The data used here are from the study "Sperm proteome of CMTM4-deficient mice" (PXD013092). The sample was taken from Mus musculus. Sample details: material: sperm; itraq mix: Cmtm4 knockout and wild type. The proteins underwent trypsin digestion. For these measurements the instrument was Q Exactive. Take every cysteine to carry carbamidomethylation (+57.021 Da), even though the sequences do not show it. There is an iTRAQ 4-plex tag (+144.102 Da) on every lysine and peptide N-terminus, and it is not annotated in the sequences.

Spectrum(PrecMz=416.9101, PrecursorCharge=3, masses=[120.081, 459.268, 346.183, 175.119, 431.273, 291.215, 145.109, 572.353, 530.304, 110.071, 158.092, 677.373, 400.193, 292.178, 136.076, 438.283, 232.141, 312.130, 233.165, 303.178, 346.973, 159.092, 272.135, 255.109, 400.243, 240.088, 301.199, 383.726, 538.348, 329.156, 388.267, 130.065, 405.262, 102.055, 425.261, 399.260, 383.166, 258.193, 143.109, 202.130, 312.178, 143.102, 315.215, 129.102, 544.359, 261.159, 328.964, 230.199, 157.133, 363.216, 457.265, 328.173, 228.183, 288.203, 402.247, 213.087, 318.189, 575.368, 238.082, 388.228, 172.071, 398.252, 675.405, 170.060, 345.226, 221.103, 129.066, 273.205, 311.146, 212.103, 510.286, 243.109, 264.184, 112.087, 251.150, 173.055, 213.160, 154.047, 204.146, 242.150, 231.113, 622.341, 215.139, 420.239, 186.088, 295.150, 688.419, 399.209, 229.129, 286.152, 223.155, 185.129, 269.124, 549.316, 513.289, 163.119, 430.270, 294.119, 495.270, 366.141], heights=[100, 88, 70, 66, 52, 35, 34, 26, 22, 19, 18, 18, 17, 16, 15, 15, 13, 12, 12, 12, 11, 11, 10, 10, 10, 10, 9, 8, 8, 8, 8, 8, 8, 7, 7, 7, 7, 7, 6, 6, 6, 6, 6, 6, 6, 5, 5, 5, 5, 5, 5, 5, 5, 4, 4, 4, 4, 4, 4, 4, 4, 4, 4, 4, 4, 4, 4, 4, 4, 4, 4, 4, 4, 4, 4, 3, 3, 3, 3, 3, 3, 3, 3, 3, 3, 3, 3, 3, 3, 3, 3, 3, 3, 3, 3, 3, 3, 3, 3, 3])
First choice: SNLIFLAGNR (secure, 99%)
Formula: C53[13C]3H93N16[15N]O15
Calculated mass: 1247.7108 Da
Precursor mass error: -1.9 ppm
Matched intensity: 57%
Bond coverage: 6 of 9
Observed mass: 1247.708 Da
Order not shown by the fragments: L6-N9
Ion assignments: 175.119 is y1, 530.304 is y5, 677.373 is y6, 232.141 is b1, 346.183 is b2, 459.268 is b3, 572.353 is b4, 158.092 is y1-NH3, 272.135 is y2-NH3, 399.209 is y4-H2O, 400.193 is y4-NH3, 328.173 is b2-H2O, 329.156 is b2-NH3, 204.146 is a1, 318.189 is a2, 431.273 is a3, 544.359 is a4, 129.066 is int AG, 157.133 is int LA-CO, 172.071 is int GN, 185.129 is int LA, 233.165 is int IF-CO, 242.150 is int LAG, 243.109 is int AGN, 261.159 is int IF, 112.087 is imm. R-NH3, 120.081 is imm. F, 145.109 is whole tag